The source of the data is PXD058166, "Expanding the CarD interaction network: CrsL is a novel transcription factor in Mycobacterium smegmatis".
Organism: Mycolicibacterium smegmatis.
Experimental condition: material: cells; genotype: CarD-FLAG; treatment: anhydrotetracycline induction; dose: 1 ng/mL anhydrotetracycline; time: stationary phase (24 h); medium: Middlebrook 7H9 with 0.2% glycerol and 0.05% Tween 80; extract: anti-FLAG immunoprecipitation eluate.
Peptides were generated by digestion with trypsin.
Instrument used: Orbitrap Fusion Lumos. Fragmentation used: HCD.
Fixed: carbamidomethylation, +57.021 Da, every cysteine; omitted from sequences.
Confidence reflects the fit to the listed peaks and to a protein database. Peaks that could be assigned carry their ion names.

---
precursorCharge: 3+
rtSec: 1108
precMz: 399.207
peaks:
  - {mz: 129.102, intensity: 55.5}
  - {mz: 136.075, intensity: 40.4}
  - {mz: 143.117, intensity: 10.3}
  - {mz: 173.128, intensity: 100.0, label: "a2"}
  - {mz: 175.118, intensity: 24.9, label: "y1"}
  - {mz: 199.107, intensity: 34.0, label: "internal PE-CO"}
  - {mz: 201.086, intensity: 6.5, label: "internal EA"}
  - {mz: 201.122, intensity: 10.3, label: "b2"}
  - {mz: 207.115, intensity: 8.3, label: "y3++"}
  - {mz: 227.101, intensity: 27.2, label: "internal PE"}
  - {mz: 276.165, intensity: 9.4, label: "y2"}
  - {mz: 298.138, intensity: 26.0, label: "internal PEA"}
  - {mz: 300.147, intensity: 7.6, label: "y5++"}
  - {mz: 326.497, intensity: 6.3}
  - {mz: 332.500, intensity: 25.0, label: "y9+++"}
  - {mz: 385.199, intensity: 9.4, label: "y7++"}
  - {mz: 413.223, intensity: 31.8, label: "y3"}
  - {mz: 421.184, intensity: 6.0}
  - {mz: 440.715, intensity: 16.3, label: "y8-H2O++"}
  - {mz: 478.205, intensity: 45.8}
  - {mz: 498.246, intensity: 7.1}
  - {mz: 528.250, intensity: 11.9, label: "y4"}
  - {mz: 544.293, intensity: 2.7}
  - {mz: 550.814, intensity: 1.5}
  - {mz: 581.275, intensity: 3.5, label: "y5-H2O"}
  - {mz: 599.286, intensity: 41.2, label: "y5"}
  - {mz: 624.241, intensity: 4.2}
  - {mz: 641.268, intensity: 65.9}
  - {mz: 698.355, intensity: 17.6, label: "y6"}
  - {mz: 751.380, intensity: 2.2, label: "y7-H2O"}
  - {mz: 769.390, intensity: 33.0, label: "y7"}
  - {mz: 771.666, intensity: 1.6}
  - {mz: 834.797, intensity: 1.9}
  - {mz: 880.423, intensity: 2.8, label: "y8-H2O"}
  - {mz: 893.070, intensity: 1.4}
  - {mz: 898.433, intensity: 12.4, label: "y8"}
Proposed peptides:
1. SLPEAVADHTR 0.99
PTMs: none | Formula: C50H82N16O18 | Calculated mass: 1194.5993 Da | Protein match: Divalent metal cation transporter MntH (mntH, A0R3T6) | Location: 74-84 | Species: Mycolicibacterium smegmatis | Order not shown by the fragments: S1-L2